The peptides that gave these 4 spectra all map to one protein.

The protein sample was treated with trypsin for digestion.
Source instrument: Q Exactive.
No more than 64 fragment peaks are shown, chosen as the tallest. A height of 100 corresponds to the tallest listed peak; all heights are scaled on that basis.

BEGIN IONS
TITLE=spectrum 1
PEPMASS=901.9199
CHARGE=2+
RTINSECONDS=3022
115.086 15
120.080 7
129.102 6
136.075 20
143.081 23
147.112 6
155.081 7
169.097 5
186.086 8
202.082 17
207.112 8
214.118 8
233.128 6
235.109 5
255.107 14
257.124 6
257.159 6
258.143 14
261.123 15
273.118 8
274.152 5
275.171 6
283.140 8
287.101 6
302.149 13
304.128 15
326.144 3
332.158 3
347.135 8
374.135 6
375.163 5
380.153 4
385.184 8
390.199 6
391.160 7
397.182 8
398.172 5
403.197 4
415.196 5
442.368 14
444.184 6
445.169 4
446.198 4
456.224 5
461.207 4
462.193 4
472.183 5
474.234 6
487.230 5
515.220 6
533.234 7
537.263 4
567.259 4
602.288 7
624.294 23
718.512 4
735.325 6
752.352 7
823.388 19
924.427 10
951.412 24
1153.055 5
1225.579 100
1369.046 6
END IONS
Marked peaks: y1 147.112, y2 275.171, y3 390.199, y4 537.263, y5 624.294, y6 752.352, y7 823.388, y8 924.427, y11 1225.579, b2 143.081, b3 214.118, b5 415.196, y1-H2O 129.102, y2-H2O 257.159, y2-NH3 258.143, y6-NH3 735.325, b5-H2O 397.182, b5-NH3 398.172, a2 115.086, int PG 155.081, int AN 186.086, int NS 202.082, int SF-CO 207.112, int YP-CO 233.128, int SF 235.109, int ANS-H2O 255.107, int AAN 257.124, int YP 261.123, int ANS 273.118, int PGF 302.149, int FDQ 391.160, int PGFT 403.197, int NSYP 462.193, int PGFTA 474.234, int PGFTAQ 602.288, imm(F) 120.080, imm(Y) 136.075
Possible identities:
* AAANSYPGFTAQSFDQK (prob. 0.99)

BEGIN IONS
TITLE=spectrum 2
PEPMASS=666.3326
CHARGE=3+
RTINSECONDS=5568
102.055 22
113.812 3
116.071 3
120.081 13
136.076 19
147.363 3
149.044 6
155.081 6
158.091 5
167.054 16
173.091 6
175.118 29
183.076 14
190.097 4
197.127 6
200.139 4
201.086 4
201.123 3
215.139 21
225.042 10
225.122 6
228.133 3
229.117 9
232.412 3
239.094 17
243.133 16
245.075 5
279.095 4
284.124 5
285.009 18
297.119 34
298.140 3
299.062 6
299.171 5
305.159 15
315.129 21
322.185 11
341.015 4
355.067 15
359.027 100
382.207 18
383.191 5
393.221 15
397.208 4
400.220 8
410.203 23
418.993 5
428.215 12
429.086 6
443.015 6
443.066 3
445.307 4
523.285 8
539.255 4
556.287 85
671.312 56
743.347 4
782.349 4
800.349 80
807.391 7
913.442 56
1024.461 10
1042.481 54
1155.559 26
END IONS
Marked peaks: y1 175.118, y2 322.185, y3 393.221, y4 556.287, y5 671.312, y6 800.349, y7 913.442, y8 1042.481, y9 1155.559, b2 201.086, b3 315.129, b4 428.215, b7 743.347, y1-NH3 158.091, y2-NH3 305.159, y4-NH3 539.255, y6-H2O 782.349, y8-H2O 1024.461, b2-H2O 183.076, b3-H2O 297.119, b4-H2O 410.203, b5-H2O 523.285, a1 102.055, a2 173.091, a4 400.220, int NI-CO 200.139, int LD-CO 201.123, int IE-CO 215.139, int IE-H2O 225.122, int NI 228.133, int LD 229.117, int IE 243.133, int ED 245.075, int DY 279.095, int ANI 299.171, imm(F) 120.081, imm(Y) 136.076
Possible identities:
* EANILDSVIEIEDYAFR (prob. 0.99)

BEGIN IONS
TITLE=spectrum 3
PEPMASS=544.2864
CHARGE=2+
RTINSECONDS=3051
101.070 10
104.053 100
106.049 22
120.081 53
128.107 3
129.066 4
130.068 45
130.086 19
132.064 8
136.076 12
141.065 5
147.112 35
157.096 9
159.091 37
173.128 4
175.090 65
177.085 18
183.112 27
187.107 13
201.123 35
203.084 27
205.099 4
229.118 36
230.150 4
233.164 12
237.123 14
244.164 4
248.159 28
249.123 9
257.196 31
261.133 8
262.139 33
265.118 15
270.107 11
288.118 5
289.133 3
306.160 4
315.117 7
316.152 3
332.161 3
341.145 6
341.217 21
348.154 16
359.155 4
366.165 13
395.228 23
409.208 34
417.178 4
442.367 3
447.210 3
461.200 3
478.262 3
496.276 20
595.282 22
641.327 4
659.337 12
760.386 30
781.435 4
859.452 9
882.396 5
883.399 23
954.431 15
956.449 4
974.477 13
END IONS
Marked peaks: y1 147.112, y2 248.159, y3 395.228, y4 496.276, y5 659.337, y6 760.386, y7 859.452, y8 974.477, b2 229.118, y1-NH3 130.086, y2-H2O 230.150, y4-H2O 478.262, y5-H2O 641.327, a2 201.123, int DVT 316.152, int TYT-H2O 348.154, int TYT 366.165, imm(F) 120.081, imm(Y) 136.076
Possible identities:
* LDVTYTFTK (prob. 0.99)

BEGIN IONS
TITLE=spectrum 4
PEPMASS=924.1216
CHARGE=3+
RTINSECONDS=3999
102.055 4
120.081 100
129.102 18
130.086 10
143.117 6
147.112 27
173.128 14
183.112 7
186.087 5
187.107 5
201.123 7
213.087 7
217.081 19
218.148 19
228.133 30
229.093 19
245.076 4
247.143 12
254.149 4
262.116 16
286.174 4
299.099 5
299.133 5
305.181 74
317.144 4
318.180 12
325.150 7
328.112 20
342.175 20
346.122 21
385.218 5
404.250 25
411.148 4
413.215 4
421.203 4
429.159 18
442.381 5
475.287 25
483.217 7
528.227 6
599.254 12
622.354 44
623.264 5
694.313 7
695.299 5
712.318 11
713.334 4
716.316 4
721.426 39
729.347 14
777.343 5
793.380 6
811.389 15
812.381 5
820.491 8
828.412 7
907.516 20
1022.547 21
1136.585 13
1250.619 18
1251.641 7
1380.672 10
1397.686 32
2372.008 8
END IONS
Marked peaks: y1 147.112, y2 218.148, y3 305.181, y4 404.250, y5 475.287, y6 622.354, y7 721.426, y8 820.491, y9 907.516, y10 1022.547, y11 1136.585, y12 1250.619, y13 1397.686, b2 228.133, b3 342.175, b4 413.215, b8 729.347, b9 828.412, y1-H2O 129.102, y1-NH3 130.086, y2-NH3 201.123, y13-NH3 1380.672, b3-NH3 325.150, b5-NH3 483.217, b8-NH3 712.318, b9-NH3 811.389, a4 385.218, int NA 186.087, int SV 187.107, int TD 217.081, int NN 229.093, int DE 245.076, int VF 247.143, int FN 262.116, int SVV 286.174, int ASGT 317.144, int VFA 318.180, int TDE-H2O 328.112, int TDE 346.122, imm(E) 102.055, imm(F) 120.081
Possible identities:
* LNNASGTAVTDETVFNNDSVVFAVSAK (prob. 0.99)

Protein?
Bacterial repeat domain-containing protein (HMPREF9195_01529, A0AA87TEI9, Treponema medium).

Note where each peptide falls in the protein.
LNNASGTAVTDETVFNNDSVVFAVSAK (100-126), AAANSYPGFTAQSFDQK (166-182), LDVTYTFTK (330-338), EANILDSVIEIEDYAFR (475-491).

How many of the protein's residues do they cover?
The coverage comes to 70 of 577 residues, or 12%.